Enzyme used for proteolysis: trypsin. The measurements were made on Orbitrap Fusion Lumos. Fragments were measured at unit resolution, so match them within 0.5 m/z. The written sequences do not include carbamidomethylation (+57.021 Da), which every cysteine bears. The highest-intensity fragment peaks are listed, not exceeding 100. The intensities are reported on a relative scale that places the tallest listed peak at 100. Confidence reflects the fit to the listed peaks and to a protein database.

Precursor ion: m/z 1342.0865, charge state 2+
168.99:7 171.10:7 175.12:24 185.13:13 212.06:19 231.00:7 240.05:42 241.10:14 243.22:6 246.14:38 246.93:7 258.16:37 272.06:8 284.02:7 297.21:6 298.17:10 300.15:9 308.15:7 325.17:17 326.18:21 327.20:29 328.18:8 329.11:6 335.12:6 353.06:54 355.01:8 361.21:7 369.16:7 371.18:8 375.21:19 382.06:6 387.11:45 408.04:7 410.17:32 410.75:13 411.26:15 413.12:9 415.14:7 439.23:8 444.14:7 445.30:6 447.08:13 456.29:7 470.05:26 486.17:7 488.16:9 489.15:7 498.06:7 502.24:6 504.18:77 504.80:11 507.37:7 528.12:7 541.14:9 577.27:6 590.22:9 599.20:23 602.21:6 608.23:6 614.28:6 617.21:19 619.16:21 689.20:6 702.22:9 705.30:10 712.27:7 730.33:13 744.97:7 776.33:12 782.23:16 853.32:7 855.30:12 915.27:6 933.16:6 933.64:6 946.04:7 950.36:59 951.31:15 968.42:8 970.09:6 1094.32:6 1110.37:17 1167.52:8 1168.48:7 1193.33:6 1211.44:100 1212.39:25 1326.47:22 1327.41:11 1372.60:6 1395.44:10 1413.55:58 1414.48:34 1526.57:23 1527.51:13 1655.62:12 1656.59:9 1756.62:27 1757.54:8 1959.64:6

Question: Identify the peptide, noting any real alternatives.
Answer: EQLGLPSSDTEISDTCPAYDEEAR - secure

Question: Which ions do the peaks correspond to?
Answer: 175.12 is y1 | 246.14 is y2 | 375.21 is y3 | 504.18 is y4 | 619.16 is y5 | 782.23 is y6 | 853.32 is y7 | 950.36 is y8 | 1110.37 is y9 | 1211.44 is y10 | 1326.47 is y11 | 1413.55 is y12 | 1526.57 is y13 | 1655.62 is y14 | 1756.62 is y15 | 258.16 is b2 | 371.18 is b3 | 541.14 is b5 | 486.17 is y4-H2O | 602.21 is y5-NH3 | 1395.44 is y12-H2O | 240.05 is b2-H2O | 353.06 is b3-H2O | 410.17 is b4-H2O | 951.31 is y8 iso1 | 1212.39 is y10 iso1 | 1327.41 is y11 iso1 | 1414.48 is y12 iso1 | 1527.51 is y13 iso1 | 1656.59 is y14 iso1 | 1757.54 is y15 iso1

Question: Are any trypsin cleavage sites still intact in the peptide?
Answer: There are none.

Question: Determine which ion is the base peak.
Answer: m/z 1211.44 corresponds to y10, i.e. the last 10 residues (TCPAYDEEAR), charge 1+.

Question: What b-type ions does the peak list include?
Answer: b2, b3 and b5.

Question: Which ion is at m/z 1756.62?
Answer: m/z 1756.62 corresponds to y15, i.e. the last 15 residues (TEISDTCPAYDEEAR), charge 1+.